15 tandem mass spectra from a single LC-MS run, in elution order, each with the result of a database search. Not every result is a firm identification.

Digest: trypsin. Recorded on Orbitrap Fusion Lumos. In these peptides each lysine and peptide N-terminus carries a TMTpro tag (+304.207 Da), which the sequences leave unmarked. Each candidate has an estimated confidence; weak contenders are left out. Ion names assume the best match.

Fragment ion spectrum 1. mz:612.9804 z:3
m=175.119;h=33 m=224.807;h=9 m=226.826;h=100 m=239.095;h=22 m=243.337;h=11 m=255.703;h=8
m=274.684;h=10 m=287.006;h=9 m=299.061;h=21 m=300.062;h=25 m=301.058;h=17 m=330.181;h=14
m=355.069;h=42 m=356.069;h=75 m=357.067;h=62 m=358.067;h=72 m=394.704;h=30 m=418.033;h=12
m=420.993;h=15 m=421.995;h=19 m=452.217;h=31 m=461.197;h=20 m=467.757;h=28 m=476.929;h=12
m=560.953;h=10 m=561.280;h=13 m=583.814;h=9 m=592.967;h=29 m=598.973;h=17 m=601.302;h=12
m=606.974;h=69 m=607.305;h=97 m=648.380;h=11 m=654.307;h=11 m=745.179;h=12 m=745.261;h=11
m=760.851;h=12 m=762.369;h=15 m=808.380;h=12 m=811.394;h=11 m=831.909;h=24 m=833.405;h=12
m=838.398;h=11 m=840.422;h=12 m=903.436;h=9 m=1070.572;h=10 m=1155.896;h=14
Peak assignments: y1 (175.12), y5^2 (330.18), y6^2 (394.70), y7^2 (452.22), b6^2 (467.76), precursor-H2O^3 (606.97), precursor-NH3^3 (607.31), b3-NH3 (648.38), b9^2 (654.31), b12^2 (831.91), y7 (903.44)
First choice: RGFPGDDEEAQRR
Confidence in the match: medium, 65%

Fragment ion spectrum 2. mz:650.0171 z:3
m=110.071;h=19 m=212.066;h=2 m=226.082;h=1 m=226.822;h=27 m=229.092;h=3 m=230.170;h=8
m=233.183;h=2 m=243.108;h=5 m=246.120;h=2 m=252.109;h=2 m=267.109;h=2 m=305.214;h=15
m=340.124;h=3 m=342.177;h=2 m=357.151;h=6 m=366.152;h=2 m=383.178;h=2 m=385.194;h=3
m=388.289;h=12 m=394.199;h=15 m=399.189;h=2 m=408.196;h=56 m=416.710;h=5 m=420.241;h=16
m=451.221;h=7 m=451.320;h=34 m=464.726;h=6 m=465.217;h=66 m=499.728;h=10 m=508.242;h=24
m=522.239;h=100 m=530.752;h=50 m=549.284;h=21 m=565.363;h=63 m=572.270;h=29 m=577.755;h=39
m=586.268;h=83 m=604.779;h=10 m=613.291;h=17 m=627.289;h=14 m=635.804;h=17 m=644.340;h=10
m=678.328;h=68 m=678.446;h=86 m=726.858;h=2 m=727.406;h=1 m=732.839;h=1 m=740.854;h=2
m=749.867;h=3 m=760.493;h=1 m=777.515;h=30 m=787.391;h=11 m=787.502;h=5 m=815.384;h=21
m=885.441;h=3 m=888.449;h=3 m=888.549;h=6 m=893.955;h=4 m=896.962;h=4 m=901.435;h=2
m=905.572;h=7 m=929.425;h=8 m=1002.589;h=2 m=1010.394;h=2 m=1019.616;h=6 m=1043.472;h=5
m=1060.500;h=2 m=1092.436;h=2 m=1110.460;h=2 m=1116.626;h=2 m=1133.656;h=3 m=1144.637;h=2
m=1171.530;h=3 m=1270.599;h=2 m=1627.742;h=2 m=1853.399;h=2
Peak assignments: Imm-H (110.07), internal NN (229.09), internal NQ (243.11), internal HN (252.11), internal EH (267.11), tag ion (305.21), internal NQV (342.18), internal NNQ (357.15), internal HNN (366.15), b4-H2O^2 (399.19), b4^2 (408.20), b1 (420.24), y1 (451.32), b5^2 (465.22), b6^2 (522.24), b2 (549.28), y2 (565.36), b7-NH3^2 (577.76), b7^2 (586.27), b8-NH3^2 (627.29), b8^2 (635.80), precursor-NH3^3 (644.34), b3 (678.33), y3 (678.45), b10-NH3^2 (740.85), y4-NH3 (760.49), y4 (777.52), a4 (787.39), b4 (815.38), y5-NH3 (888.55), a5 (901.44), y5 (905.57), b5 (929.43), y6-NH3 (1002.59), y6 (1019.62), b6 (1043.47), y7-NH3 (1116.63), y7 (1133.66), b7 (1171.53), b8 (1270.60)
First choice: DEEHNNQVLNK
Confidence in the match: high, 99%
Mods: only the fixed ones | Calculated monoisotopic mass: 1947.0307 Da | Matched intensity: 75%

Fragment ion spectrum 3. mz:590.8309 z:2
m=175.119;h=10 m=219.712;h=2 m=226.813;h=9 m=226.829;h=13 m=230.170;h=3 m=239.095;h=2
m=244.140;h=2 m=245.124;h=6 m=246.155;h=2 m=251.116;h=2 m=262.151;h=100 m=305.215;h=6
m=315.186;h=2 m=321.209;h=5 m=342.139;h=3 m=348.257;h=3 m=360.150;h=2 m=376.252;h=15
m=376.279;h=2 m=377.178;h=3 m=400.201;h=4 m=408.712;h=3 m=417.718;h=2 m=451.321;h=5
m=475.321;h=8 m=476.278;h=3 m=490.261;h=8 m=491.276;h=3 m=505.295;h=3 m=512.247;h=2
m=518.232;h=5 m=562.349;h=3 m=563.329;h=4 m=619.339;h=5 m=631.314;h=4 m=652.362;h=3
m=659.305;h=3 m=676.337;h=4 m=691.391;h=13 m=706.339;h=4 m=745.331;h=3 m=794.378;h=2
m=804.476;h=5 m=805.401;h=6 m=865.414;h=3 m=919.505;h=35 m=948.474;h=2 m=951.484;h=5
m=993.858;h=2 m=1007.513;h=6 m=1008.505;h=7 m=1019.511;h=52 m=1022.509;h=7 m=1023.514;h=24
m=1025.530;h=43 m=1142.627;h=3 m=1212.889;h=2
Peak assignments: y1 (175.12), y2-H2O (244.14), y2-NH3 (245.12), y2 (262.15), tag ion (305.22), a1 (348.26), y3-NH3 (360.15), b1 (376.25), y3 (377.18), b2 (475.32), y4 (490.26), b3 (562.35), b4 (691.39), y6 (706.34), b5 (804.48), y7 (805.40), b6 (919.51)
First choice: AVSELDSR
Confidence in the match: fairly high, 90%
Mods: only the fixed ones | Calculated monoisotopic mass: 1179.6420 Da | Matched intensity: 47%

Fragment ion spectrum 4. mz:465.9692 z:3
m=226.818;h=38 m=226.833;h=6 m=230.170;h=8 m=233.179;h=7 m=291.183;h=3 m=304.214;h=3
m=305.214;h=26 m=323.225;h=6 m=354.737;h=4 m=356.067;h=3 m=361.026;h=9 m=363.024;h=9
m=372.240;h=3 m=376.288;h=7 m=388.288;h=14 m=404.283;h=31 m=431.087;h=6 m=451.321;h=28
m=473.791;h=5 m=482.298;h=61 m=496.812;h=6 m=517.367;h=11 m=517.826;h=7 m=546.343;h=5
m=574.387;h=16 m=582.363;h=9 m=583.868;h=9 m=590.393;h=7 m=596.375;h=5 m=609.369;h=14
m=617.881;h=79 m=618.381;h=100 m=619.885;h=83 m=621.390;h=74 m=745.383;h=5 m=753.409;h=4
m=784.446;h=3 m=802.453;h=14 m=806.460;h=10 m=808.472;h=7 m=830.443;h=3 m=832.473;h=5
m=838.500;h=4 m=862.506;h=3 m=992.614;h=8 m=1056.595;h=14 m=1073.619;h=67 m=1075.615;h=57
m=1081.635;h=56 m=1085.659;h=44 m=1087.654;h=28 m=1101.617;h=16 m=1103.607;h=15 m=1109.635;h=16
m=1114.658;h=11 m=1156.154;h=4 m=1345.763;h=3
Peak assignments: y2^2 (304.21), tag ion (305.21), y3^2 (354.74), a1 (376.29), b1 (404.28), y1 (451.32), y6^2 (496.81), b2 (517.37), b3 (574.39), y2-NH3 (590.39), y5-NH3 (862.51), y6 (992.61)
First choice: VLGNTRK
Confidence in the match: fairly high, 90%
Mods: only the fixed ones | Calculated monoisotopic mass: 1394.8855 Da | Matched intensity: 14%

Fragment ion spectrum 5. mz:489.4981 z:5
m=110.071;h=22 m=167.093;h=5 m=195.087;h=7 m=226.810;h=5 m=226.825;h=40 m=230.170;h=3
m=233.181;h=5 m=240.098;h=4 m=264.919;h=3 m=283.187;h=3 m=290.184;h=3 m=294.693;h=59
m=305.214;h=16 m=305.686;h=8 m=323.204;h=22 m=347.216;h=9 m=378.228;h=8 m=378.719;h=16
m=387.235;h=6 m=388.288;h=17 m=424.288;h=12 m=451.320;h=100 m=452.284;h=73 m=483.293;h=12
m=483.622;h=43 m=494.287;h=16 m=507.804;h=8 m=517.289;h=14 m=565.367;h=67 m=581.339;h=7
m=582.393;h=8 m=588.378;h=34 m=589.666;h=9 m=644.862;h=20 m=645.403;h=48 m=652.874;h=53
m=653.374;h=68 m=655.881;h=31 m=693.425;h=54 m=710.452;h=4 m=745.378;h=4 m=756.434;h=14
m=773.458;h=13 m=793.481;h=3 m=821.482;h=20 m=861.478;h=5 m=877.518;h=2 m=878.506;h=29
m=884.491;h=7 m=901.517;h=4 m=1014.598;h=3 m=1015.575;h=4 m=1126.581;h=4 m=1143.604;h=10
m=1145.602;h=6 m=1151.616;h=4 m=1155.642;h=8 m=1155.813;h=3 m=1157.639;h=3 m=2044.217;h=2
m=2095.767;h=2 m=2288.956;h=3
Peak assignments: none made
First choice: unidentified
Some peaks fit a peptide that may have been co-isolated: FIQQGHK, charge 3, m/z 489.30; its peaks: y1 (451.32), b2 (565.37), y2 (588.38), y3 (645.40), b3 (693.43), y4 (773.46), b4 (821.48), b5 (878.51), y5 (901.52), y6 (1014.60)

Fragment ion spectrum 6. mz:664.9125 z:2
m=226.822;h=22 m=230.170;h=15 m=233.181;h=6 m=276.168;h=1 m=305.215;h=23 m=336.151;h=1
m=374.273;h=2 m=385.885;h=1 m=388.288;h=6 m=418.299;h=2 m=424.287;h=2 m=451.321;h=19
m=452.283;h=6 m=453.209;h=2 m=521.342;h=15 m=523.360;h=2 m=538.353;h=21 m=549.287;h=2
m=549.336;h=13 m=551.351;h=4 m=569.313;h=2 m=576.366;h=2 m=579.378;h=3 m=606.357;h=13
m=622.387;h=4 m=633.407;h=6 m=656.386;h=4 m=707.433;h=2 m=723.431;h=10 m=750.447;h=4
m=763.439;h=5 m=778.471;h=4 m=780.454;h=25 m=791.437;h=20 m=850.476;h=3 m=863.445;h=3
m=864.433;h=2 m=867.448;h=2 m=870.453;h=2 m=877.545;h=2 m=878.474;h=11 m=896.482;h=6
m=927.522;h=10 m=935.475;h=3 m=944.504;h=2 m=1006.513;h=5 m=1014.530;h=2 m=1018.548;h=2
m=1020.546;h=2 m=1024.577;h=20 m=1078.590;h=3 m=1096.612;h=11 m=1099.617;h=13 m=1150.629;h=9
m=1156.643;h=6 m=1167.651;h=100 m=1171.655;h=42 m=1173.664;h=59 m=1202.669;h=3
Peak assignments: none made
First choice: unassigned

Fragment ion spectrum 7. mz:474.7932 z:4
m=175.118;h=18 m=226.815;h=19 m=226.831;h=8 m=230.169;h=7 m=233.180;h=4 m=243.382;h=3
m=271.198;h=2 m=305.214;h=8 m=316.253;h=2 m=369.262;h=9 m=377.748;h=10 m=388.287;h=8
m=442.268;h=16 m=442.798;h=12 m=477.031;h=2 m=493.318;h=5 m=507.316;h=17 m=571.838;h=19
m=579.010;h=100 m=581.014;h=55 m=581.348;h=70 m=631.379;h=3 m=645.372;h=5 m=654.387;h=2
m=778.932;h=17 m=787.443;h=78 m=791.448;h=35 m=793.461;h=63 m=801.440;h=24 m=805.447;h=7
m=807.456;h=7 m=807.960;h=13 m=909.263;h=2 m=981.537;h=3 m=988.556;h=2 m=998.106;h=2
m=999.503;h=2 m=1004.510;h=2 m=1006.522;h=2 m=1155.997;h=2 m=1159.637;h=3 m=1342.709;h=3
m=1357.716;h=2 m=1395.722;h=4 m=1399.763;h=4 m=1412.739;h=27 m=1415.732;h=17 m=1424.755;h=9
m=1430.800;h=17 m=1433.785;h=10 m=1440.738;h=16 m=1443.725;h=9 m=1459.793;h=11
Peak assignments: y1 (175.12), tag ion (305.21), b1^2 (369.26), y3^2 (377.75), y4^2 (442.27), b2^2 (442.80), b3^2 (507.32), b4^2 (571.84), b5^2 (645.37), y6 (1159.64)
First choice: KFEEFKR
Confidence in the match: fairly high, 90%
Mods: only the fixed ones | Calculated monoisotopic mass: 1895.1451 Da | Matched intensity: 15%

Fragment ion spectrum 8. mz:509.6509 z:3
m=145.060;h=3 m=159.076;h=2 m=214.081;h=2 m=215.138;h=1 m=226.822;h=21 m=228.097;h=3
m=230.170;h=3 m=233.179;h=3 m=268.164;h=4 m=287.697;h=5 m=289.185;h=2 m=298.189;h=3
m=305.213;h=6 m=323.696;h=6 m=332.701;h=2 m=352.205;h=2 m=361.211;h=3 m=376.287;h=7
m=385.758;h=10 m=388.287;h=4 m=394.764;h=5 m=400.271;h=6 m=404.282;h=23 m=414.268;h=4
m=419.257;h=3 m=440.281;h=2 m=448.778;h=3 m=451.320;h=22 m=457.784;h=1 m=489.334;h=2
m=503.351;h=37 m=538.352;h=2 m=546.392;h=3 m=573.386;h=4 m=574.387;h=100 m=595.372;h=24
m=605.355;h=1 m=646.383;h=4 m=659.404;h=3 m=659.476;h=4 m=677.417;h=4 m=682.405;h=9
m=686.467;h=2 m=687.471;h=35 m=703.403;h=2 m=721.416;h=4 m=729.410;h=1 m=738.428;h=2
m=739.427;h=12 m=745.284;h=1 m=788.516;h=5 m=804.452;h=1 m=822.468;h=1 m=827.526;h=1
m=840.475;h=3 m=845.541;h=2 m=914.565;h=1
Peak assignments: internal GS (145.06), internal TG (159.08), internal LT (215.14), y3-H2O^2 (289.19), y3^2 (298.19), tag ion (305.21), y4-H2O^2 (332.70), y5-H2O^2 (361.21), a1 (376.29), b1 (404.28), y1 (451.32), b2 (503.35), a3 (546.39), b3 (574.39), y3 (595.37), a4 (659.48), y4 (682.41), b4 (687.47), y5-H2O (721.42), y5 (739.43), b5 (788.52), y6-H2O (822.47), b6-H2O (827.53), y6 (840.48), b6 (845.54), b7-H2O (914.57)
First choice: VVALTGSSGK
Confidence in the match: high, 98%
Mods: only the fixed ones | Calculated monoisotopic mass: 1525.9325 Da | Matched intensity: 73%

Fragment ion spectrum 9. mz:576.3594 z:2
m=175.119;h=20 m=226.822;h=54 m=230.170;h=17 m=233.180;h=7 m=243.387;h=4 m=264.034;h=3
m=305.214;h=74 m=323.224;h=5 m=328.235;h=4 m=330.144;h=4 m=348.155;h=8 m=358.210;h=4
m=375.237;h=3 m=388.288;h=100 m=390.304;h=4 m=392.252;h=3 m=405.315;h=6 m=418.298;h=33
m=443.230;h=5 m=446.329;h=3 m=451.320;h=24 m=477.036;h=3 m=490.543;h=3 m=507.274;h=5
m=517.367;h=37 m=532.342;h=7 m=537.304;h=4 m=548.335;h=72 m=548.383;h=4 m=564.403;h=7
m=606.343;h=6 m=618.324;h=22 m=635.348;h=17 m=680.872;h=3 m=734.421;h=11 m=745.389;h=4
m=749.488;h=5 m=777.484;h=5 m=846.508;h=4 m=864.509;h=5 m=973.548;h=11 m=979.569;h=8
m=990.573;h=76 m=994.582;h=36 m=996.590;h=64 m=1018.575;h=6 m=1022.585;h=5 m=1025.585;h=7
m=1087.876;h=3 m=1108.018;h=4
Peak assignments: y1 (175.12), tag ion (305.21), y3-NH3 (358.21), y3 (375.24), a1 (390.30), b1 (418.30), b2 (517.37), y5-NH3 (618.32), y5 (635.35), y6 (734.42), a4 (749.49), b4 (777.48), b5-H2O (846.51), b5 (864.51)
First choice: LVPYSLR
Confidence in the match: medium, 75%

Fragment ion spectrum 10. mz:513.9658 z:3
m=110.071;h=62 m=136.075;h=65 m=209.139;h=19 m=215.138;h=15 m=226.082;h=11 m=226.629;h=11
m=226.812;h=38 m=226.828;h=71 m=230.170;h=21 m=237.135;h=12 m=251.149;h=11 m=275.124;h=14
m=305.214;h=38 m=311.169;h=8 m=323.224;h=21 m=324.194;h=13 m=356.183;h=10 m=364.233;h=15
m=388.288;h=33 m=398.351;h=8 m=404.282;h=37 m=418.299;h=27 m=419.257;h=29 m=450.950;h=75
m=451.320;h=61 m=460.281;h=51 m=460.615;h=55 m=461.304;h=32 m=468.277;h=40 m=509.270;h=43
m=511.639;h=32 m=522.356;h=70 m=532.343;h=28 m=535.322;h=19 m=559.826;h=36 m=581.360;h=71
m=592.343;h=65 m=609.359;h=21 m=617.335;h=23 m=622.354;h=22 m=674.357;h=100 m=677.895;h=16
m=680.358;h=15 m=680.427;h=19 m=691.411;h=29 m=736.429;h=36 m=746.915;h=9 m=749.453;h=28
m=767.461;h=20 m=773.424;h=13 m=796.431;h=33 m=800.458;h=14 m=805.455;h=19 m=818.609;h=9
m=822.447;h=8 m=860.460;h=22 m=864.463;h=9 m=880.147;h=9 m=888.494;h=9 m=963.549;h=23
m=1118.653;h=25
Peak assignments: Imm-Y (136.08), tag ion (305.21), b1 (468.28), b2 (581.36), y6 (617.34), y7 (674.36), b3 (680.43), b4-H2O (749.45), b4 (767.46), y8 (773.42), y9 (860.46)
First choice: YLVSVGGALNSR
Confidence in the match: fairly high, 85%
Mods: only the fixed ones | Calculated monoisotopic mass: 1538.8741 Da | Matched intensity: 24%

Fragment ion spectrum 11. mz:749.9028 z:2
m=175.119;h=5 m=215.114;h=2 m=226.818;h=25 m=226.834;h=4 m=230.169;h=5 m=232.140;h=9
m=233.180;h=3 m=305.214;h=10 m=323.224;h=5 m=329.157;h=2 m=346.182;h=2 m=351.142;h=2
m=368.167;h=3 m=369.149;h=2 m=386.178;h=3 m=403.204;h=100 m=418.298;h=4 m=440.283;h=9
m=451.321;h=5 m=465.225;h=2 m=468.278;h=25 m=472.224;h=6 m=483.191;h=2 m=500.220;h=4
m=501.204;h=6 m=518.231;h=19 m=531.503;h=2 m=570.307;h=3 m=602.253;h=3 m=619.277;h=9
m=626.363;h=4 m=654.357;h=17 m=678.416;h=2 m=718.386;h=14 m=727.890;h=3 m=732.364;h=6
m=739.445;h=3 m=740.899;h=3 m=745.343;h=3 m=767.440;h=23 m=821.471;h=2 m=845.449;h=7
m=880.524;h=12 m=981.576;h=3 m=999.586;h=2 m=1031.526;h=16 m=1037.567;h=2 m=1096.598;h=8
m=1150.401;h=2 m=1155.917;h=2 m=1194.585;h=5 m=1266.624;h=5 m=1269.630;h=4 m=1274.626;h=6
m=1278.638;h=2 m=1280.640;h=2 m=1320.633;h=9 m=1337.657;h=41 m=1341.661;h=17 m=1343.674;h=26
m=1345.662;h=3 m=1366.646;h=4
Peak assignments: y1 (175.12), tag ion (305.21), a1 (440.28), b1 (468.28), a2 (626.36), b2 (654.36), y7 (732.36), a3 (739.45), precursor-H2O^2 (740.90), b3 (767.44), y8 (845.45), y9 (1031.53), b8-NH3 (1194.59)
First choice: YWIDSGGQIR
Confidence in the match: low, 50%

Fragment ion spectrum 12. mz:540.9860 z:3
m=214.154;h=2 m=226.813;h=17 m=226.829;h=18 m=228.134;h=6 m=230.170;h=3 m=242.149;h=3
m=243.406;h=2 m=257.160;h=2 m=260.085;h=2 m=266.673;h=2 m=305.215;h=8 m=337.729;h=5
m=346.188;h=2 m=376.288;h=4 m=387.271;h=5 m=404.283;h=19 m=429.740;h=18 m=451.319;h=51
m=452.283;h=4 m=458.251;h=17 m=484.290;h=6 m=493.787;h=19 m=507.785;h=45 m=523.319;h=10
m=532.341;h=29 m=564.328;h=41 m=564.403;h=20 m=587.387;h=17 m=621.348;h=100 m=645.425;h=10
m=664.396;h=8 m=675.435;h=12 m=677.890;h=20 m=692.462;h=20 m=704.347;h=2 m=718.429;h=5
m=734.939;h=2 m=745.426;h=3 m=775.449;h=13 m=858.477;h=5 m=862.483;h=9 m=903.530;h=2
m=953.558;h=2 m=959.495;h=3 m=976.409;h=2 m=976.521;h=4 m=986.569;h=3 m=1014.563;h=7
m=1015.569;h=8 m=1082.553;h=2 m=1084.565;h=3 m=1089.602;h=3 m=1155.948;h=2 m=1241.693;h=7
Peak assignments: y2-NH3 (257.16), tag ion (305.22), a1 (376.29), y3 (387.27), b1 (404.28), b2 (532.34), y5 (587.39), b3 (645.43), y6 (718.43), y7 (775.45), y8 (862.48), y9-NH3 (959.50), y9 (976.52), y10 (1089.60)
First choice: VQLNSGMSLIVR
Confidence in the match: high, 99%
Mods: only the fixed ones | Calculated monoisotopic mass: 1619.9354 Da | Matched intensity: 21%
Probable co-eluting peptide: RPANDGVINLIQIK, charge 4, m/z 540.58; its peaks: y1 (451.32), y2 (564.40), y3 (692.46), b5 (858.48), b7 (1014.56), b9 (1241.69)

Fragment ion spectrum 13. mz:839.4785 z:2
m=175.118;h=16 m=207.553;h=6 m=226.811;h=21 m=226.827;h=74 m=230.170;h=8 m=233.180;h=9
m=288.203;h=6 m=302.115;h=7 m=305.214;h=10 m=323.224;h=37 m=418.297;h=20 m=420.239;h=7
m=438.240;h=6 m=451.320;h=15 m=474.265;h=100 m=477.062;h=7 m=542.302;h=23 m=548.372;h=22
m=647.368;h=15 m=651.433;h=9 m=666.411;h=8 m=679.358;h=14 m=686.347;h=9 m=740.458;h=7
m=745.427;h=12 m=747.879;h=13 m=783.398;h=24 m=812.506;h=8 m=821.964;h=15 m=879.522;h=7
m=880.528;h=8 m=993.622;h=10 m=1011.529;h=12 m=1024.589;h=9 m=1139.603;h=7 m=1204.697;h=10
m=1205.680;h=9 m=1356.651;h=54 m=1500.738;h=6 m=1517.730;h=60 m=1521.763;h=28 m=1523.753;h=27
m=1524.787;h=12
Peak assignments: y1 (175.12), tag ion (305.21), b1 (418.30), y4 (474.27), b3 (666.41), y6 (686.35), b5 (879.52), b8 (1204.70)
First choice: ITFNVIPDPTTR
Confidence in the match: medium, 80%

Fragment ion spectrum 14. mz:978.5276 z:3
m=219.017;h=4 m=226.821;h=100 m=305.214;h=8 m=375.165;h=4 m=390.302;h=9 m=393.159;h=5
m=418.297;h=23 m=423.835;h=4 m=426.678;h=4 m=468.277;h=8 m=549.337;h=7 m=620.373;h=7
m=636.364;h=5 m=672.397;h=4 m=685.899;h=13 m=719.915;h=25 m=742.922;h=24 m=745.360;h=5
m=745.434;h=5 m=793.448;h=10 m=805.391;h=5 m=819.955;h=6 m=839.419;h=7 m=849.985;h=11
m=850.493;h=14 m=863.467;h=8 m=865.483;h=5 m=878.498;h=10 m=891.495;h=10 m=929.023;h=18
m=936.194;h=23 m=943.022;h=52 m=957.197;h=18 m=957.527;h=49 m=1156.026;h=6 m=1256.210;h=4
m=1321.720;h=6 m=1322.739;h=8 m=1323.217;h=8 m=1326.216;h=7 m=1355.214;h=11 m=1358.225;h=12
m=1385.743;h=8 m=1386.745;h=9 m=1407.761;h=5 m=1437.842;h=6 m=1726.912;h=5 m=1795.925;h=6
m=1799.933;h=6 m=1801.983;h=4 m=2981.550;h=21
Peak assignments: tag ion (305.21), y7-NH3^2 (426.68), b1 (468.28), b6^2 (636.36), b7^2 (685.90), b8^2 (742.92), y7-CH4SO (805.39), b10^2 (819.96), b5 (839.42), b11^2 (863.47), precursor-CH4SO^3 (957.20), precursor-CH4SO^3+i (957.53), y13-CH4SO (1385.74), y13-CH4SO+i (1386.75)
First choice: YAGQDKVNPGSIILSAEM[Oxidation]M[Oxidation]LR
Confidence in the match: fairly high, 90%
Mods: oxidation on M18 and oxidation on M19 | Calculated monoisotopic mass: 2932.5647 Da | Matched intensity: 27%

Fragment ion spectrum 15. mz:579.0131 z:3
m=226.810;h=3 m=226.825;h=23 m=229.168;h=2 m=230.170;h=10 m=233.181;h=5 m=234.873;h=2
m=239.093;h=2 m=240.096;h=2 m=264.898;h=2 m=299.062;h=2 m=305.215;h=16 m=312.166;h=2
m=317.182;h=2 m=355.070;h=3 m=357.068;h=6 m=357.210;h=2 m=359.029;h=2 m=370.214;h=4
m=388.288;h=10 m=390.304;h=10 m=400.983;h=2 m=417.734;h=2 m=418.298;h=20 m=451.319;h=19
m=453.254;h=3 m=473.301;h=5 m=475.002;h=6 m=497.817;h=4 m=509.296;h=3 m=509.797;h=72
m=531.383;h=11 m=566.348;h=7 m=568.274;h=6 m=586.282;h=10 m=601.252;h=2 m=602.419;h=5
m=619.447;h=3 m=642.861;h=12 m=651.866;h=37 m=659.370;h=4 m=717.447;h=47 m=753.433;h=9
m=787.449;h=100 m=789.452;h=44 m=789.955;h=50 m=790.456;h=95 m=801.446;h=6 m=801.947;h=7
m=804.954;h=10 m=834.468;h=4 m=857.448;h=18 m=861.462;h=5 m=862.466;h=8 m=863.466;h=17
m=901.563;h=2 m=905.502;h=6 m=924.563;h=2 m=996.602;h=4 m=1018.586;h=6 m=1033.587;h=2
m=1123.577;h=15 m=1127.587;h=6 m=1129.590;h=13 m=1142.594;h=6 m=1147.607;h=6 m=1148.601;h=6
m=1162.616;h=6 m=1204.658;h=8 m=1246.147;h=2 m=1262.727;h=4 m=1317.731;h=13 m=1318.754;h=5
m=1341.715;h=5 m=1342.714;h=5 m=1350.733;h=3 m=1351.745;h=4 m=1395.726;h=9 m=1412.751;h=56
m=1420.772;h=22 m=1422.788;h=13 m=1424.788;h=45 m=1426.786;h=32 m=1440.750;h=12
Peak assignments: none made
First choice: no confident match